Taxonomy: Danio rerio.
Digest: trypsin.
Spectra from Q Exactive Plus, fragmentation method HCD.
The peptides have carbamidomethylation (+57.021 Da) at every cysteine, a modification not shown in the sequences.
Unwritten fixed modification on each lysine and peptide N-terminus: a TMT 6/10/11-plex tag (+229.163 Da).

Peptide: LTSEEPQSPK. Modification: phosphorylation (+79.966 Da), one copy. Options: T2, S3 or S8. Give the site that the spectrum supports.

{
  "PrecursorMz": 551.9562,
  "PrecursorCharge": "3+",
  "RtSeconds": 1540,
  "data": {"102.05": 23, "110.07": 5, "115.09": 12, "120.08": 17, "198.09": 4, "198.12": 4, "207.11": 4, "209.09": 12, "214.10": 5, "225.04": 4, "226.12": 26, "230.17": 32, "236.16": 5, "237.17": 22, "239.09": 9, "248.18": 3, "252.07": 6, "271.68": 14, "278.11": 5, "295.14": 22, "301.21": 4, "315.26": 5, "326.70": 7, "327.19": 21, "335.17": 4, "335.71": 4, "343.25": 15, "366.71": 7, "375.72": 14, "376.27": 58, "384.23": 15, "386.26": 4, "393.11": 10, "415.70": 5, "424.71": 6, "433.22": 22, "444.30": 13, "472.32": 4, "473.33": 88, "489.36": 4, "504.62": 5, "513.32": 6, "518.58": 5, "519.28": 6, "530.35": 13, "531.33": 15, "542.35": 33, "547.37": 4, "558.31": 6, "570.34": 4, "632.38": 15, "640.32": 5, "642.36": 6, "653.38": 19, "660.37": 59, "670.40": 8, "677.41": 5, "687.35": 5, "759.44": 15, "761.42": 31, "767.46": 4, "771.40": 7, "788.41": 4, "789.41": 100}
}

Modification at S8 explains y5^2 at 433.22, b4 at 660.37 and b5 at 789.41; modification at S3 does not. S8 fits y5^2 at 433.22, b4 at 660.37 and b5 at 789.41; the alternative, T2, fails to. The modification sits at S8, so the peptide is LTSEEPQS(ph)PK.

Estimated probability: 0.99
Interpreted peaks: 789.41 b5 | 473.33 y2 | 660.37 b4 | 376.27 y1 | 542.35 y3-H3PO4 | 230.17 cleaved tag | 761.42 a5 | 226.12 int PQ | 102.05 Imm-E | 237.17 y2^2 | 433.22 y5^2 | 343.25 b1 | 531.33 b3 | 384.23 y5-H3PO4^2 | 632.38 a4 | 271.68 y3-H3PO4^2 | 444.30 b2 | 393.11 int PQS(ph) | 670.40 y4-H3PO4 | 771.40 b5-H2O | 424.71 y5-NH3^2 | 642.36 b4-H2O | 513.32 b3-H2O | 315.26 a1 | 640.32 y3 | 198.12 int PQ-CO | 335.71 y4-H3PO4^2 | 767.46 y5-H3PO4